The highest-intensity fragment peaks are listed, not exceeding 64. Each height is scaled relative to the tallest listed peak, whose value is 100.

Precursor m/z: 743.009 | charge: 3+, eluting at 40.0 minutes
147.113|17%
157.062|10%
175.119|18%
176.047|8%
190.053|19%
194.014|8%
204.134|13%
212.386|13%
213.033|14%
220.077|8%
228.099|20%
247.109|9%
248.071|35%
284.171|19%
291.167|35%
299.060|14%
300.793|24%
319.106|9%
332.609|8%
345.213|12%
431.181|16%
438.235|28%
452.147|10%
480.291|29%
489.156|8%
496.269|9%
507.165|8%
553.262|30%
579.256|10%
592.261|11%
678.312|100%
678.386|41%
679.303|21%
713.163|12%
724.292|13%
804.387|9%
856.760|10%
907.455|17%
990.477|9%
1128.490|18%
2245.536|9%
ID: SC(cam)AGMIPQHNHSPQSDPVHK - highly likely
Calculated monoisotopic mass: 2226.0059 Da
Intensity explained: 23%
Bonds covered: 8 of 19
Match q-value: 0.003
Protein match: Ferric-chelate reductase 1 (Frrs1, A0A8I6A9S0)
Residues: 53-72
Observed mass: 2226.005 Da
Identified fragments: 147.113: y1; 220.077: a2; 248.071: b2; 284.171: y2; 319.106: b3; 480.291: y4; 489.156: b5-H2O; 507.165: b5; 804.387: y14^2; 907.455: y8; 990.477: y18^2

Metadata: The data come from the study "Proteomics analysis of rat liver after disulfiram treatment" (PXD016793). In terms of species, the sample is from Rattus norvegicus. Recorded for this sample: strain: Sprague-Dawley; material: liver; treatment: none (standard diet alone); dose: 0 mg/kg body weight; medium: standard diet; time: 12 weeks. Protein digestion was performed with trypsin. The peptide ions were fragmented by HCD; the mass spectrometer was Q Exactive.